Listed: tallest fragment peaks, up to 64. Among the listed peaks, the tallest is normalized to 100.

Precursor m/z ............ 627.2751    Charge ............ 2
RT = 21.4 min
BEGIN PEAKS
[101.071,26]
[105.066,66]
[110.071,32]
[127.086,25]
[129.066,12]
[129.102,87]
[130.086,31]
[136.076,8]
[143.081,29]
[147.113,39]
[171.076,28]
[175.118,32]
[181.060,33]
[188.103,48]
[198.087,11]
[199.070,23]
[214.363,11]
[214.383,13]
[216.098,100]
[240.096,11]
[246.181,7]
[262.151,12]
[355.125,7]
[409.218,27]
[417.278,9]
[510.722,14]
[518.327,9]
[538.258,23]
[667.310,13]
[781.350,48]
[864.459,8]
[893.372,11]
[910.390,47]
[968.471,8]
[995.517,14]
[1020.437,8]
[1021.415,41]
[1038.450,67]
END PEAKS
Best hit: SQQENEEFSR
Assignment confidence: high, 99%
Modified residues: none | Elemental formula: C50H76N16O22 | Calculated mass: 1252.5320 Da | Error: +2.9 ppm | Explained intensity: 53% | Backbone bonds with an ion: 8 of 9 | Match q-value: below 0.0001 | Protein match: Stathmin (DPMN_091317, A0A9D4KZB6) | Location: 119-128 | Protein's organism: Dreissena polymorpha | Order not fixed by the main ion series: S1-Q2
Labelled peaks: 101.071 immonium Q; 175.118 y1+; 188.103 a2+; 198.087 b2-H2O+; 199.070 b2-NH3+; 216.098 b2+; 262.151 y2+; 409.218 y3+; 510.722 y8-H2O++; 538.258 y4+; 667.310 y5+; 781.350 y6+; 893.372 y7-NH3+; 910.390 y7+; 1020.437 y8-H2O+; 1021.415 y8-NH3+; 1038.450 y8+

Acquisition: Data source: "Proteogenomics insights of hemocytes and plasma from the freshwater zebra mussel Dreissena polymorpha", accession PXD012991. The sample comes from Dreissena polymorpha. The digest was prepared with trypsin. These spectra were measured on Q Exactive.